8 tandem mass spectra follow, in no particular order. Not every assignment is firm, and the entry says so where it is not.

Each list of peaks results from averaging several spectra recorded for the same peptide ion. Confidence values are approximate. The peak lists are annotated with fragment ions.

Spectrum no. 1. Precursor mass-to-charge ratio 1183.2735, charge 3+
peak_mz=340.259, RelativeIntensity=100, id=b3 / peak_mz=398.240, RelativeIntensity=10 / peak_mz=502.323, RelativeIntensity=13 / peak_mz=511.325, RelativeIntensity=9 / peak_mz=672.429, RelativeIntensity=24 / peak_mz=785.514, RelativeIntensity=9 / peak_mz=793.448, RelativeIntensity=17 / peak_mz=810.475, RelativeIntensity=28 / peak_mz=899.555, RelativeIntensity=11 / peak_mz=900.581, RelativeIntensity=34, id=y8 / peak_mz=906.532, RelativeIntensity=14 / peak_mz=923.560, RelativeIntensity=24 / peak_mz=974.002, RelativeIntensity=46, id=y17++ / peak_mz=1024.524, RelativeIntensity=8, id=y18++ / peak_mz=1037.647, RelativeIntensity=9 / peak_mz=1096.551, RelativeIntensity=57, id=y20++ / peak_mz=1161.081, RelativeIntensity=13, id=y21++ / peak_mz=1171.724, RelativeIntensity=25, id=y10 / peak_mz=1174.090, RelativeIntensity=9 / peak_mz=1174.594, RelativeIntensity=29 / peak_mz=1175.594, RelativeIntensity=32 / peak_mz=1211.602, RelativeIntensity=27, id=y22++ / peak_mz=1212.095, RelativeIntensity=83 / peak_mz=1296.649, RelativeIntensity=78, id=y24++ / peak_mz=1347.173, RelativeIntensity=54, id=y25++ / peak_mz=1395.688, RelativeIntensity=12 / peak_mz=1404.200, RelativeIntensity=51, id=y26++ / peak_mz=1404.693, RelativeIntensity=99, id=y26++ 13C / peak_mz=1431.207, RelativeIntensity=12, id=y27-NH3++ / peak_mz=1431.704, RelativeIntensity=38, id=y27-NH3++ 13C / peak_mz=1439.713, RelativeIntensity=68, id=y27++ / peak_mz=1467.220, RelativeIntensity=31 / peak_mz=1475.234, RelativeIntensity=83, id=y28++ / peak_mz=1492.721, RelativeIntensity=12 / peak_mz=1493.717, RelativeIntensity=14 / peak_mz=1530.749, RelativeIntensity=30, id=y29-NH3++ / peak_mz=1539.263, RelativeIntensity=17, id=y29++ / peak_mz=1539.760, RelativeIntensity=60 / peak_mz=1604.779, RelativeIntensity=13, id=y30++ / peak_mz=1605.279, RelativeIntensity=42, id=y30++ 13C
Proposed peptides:
1. IILMQAANTGLTEGSTPNGNDYDRDVVIISTLR: 90%
Elemental formula: C151H251N43O53S | Cleavages seen: 14 of 32 | Protein: Quinone-dependent D-lactate dehydrogenase (dld, P06149)

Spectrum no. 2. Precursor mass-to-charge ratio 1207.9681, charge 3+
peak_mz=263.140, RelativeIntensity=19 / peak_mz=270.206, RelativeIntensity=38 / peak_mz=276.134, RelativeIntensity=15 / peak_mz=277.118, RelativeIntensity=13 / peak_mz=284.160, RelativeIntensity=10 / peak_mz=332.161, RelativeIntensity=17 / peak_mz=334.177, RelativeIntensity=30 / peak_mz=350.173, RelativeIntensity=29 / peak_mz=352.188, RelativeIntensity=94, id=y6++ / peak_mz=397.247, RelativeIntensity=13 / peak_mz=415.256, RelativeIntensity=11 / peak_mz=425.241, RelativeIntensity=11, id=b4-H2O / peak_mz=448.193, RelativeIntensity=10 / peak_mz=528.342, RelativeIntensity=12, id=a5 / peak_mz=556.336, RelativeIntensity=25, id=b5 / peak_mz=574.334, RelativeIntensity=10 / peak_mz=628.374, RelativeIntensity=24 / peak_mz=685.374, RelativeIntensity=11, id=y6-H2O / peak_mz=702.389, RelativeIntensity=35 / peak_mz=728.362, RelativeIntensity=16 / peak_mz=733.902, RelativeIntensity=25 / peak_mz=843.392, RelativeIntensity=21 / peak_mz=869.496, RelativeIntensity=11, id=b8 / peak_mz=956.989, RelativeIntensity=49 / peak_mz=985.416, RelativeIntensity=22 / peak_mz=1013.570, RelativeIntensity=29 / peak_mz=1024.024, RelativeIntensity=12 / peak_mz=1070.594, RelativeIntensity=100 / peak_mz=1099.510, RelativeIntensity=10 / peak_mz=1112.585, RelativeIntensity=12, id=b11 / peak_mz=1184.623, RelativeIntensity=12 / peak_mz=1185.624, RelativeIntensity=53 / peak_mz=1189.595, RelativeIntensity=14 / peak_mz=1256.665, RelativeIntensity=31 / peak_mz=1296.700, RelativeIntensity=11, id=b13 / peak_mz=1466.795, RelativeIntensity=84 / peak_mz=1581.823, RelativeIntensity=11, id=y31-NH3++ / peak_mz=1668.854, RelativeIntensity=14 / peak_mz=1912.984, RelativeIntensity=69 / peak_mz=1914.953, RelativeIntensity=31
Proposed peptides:
1. IIDTLIEAGADALELGIPFSDPLADGPTIQN(deam)ATLR: 50%
2. IIDTLIEAGADALELGIPFSDPLADGPTIQNATLR(cit): 5%
3. something unlisted: 45%

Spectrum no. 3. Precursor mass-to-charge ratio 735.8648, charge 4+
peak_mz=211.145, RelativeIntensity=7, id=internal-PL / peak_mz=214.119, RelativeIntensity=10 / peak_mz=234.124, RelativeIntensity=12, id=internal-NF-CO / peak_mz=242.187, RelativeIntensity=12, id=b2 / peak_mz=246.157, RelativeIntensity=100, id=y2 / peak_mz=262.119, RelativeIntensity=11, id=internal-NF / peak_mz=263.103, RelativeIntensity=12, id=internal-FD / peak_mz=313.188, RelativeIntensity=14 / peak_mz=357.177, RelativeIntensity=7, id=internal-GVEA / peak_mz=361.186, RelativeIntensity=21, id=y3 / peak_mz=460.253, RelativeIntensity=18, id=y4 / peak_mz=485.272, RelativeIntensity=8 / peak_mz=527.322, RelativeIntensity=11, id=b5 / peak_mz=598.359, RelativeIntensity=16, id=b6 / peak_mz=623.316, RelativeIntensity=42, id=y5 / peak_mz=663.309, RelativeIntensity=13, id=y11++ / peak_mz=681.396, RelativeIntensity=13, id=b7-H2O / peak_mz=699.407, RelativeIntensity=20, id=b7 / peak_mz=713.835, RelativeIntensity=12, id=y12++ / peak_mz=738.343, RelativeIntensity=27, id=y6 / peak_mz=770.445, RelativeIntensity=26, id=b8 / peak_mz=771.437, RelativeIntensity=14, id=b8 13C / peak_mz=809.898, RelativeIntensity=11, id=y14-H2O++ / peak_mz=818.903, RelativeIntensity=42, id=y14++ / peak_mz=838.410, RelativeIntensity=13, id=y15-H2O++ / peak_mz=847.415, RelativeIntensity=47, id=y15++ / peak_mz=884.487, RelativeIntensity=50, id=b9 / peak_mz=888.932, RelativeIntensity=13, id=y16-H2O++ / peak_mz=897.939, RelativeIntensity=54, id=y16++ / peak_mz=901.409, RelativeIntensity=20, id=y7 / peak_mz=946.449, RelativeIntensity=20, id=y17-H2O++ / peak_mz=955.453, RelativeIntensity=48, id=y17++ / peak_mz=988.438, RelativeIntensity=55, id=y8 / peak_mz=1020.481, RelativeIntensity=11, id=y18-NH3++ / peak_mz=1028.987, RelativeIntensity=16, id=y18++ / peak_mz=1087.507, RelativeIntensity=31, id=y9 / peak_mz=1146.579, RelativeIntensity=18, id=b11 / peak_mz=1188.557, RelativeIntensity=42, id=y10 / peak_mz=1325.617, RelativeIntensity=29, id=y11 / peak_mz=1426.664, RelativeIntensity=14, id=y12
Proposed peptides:
1. IKGVEATANFDTGPLTHTVSYDYVDAR: 99%
Elemental formula: C130H198N34O44 | Cleavages seen: 21 of 26 | Protein: Vitamin B12 transporter BtuB (btuB, P06129)

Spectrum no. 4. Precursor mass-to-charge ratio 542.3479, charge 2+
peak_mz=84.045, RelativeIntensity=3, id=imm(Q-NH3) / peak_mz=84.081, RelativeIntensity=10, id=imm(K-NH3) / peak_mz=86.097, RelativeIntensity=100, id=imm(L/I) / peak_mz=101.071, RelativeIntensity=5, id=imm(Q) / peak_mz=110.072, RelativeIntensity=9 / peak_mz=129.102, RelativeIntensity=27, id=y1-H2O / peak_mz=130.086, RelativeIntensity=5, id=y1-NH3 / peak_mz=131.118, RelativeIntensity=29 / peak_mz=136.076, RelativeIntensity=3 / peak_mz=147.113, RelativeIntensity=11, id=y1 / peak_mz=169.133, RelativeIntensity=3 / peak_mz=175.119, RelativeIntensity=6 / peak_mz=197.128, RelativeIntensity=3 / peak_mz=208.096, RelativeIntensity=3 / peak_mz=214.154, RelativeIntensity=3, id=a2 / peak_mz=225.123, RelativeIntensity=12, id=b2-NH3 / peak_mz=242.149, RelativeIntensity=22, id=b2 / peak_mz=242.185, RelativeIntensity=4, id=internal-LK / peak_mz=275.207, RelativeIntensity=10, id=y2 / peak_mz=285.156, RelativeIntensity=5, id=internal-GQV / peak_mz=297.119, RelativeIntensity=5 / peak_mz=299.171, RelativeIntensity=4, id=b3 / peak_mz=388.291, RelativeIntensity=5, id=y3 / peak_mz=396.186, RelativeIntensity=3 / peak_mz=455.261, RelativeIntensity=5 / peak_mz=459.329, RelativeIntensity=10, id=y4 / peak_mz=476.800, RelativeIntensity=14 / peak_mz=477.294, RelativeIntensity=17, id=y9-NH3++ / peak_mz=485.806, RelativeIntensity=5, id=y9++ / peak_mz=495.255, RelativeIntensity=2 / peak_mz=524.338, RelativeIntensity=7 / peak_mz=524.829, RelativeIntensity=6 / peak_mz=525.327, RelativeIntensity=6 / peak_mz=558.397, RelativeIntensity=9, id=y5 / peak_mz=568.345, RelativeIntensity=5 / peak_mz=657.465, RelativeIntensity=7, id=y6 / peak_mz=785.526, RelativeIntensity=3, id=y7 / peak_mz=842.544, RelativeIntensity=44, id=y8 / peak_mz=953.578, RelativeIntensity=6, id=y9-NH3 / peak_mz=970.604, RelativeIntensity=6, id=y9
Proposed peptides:
1. IQGQVVALKK: 99%
Elemental formula: C49H90N14O13 | Cleavages seen: 9 of 9 | Protein: Transcriptional repressor RcnR (rcnR, P64530)

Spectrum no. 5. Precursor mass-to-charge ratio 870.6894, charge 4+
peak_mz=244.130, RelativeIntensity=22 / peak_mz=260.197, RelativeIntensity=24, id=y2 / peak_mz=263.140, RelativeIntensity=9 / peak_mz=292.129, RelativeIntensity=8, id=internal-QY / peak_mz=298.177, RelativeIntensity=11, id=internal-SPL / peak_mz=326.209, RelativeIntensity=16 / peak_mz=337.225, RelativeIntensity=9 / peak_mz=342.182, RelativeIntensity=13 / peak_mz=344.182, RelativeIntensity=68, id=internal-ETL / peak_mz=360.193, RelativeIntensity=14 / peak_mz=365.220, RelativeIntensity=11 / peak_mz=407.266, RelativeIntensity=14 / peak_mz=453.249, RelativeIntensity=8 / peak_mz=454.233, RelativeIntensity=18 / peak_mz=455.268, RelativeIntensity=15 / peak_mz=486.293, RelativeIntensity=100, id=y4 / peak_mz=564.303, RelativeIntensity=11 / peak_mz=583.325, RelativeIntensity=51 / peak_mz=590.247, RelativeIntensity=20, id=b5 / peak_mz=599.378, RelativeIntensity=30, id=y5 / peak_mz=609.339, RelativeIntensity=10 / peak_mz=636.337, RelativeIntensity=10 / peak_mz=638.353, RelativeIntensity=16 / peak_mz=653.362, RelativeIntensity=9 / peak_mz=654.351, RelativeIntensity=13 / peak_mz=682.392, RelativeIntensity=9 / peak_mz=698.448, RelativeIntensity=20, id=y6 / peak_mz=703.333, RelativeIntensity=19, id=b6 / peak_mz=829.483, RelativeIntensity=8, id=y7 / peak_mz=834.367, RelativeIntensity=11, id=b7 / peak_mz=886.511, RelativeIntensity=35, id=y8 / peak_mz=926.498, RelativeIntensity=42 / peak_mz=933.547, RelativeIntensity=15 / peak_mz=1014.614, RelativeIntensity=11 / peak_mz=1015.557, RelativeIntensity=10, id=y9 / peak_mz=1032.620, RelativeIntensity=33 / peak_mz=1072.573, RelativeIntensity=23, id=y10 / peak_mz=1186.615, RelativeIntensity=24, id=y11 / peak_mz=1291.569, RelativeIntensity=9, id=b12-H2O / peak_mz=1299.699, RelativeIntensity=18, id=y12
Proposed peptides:
1. ITDEMLMSASETLAQYSPLVLNGEGMVLPELK: 90%
Elemental formula: C152H251N35O51S3 | Cleavages seen: 13 of 31 | Protein: NAD-dependent malic enzyme (maeA, P26616)

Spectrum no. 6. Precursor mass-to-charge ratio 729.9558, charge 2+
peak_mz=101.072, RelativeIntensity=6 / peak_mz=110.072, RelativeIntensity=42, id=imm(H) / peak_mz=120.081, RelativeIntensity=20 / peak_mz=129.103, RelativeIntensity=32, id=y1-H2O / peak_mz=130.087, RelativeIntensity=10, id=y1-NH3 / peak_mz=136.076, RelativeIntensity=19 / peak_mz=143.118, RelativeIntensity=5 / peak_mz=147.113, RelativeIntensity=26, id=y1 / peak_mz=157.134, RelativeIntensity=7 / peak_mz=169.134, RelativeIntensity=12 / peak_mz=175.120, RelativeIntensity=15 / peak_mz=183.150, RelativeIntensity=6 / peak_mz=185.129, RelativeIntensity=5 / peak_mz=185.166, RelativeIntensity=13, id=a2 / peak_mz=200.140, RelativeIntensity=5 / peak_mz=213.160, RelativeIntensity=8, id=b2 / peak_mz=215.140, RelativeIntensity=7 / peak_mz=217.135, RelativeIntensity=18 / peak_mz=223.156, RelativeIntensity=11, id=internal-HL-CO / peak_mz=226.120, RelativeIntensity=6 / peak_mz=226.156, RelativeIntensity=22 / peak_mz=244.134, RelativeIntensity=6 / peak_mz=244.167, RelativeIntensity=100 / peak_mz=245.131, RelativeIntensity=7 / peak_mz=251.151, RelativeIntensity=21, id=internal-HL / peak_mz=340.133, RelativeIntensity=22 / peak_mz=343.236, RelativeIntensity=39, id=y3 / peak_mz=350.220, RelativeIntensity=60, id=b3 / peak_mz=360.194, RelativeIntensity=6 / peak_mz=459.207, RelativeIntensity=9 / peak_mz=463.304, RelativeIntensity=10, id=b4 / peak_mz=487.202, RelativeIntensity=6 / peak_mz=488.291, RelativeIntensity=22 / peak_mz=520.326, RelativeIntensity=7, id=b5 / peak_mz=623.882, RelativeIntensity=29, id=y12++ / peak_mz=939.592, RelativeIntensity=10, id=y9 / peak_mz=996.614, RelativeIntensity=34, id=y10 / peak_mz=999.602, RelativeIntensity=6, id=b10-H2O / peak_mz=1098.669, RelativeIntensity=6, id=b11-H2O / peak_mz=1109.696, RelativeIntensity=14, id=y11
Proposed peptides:
1. IVHLGPSLLSVPVK: 90%
Elemental formula: C69H119N17O17 | Cleavages seen: 6 of 13 | Protein: Ubiquinone biosynthesis accessory factor UbiT (ubiT, P64599)

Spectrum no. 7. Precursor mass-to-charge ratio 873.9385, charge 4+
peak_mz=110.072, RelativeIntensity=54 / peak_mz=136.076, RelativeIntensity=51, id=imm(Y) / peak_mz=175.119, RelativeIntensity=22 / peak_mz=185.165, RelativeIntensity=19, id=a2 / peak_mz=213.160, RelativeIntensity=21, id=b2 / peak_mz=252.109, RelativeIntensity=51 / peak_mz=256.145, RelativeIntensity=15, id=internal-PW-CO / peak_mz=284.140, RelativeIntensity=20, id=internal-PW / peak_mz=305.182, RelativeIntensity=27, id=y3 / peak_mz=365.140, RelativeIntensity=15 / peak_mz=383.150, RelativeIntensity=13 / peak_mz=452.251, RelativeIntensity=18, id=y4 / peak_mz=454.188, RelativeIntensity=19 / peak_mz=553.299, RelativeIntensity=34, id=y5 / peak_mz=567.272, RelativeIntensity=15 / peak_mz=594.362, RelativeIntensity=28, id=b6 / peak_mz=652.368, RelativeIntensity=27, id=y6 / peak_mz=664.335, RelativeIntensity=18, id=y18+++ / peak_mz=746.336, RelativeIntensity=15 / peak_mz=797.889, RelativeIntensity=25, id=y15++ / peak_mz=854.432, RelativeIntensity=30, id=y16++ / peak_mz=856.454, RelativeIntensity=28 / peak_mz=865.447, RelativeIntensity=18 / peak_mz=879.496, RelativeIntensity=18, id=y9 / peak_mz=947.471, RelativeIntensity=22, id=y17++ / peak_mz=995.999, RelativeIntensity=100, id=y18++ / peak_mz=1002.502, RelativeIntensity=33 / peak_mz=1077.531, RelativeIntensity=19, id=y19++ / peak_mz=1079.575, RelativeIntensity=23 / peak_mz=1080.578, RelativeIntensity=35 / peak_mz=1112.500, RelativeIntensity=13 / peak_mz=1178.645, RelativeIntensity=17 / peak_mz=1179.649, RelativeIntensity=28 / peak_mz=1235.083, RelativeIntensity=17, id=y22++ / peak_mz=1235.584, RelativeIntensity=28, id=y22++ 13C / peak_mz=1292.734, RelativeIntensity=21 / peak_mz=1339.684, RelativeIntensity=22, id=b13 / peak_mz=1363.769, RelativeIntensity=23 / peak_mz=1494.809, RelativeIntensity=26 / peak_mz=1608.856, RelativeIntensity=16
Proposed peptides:
1. IVVGPQPFSVGEEYPWLAERDEDGAVVTFTGK: 90%
Elemental formula: C160H238N38O50 | Cleavages seen: 13 of 31 | Protein: Molybdopterin synthase catalytic subunit (moaE, P30749)

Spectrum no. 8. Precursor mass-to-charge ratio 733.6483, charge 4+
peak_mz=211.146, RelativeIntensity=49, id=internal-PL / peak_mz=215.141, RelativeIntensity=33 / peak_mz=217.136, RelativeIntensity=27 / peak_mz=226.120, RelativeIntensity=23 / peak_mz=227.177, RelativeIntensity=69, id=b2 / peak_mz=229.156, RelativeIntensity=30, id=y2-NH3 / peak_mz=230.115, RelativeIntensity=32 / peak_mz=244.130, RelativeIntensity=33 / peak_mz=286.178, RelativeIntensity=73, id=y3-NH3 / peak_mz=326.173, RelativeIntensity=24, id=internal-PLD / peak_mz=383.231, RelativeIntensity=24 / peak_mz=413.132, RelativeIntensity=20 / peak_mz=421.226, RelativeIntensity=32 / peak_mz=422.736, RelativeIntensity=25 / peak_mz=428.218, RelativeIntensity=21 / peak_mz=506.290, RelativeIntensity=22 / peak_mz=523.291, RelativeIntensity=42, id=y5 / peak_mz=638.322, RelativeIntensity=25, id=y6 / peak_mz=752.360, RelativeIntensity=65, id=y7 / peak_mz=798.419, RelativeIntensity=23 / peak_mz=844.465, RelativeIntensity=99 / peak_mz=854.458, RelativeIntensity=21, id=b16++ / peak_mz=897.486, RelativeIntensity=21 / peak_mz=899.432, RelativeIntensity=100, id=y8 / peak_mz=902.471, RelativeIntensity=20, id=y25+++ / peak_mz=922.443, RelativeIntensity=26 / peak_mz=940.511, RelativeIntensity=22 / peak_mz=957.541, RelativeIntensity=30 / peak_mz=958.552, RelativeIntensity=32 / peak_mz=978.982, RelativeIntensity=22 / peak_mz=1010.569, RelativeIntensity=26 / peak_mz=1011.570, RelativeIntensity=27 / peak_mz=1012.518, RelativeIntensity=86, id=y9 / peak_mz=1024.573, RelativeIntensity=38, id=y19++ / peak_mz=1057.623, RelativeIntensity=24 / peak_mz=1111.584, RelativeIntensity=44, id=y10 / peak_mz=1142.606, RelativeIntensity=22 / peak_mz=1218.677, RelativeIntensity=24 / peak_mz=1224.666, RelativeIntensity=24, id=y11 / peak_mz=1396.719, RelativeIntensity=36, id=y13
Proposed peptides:
1. ILEN(deam)GEVKPLDVKVGDIVIFNDGYGVK: 90%
Elemental formula: C134H215N31O42 | Cleavages seen: 10 of 26 | Protein: Co-chaperonin GroES (groES, P0A6F9)

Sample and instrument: Taxonomy: Escherichia coli. Fragmentation method: HCD.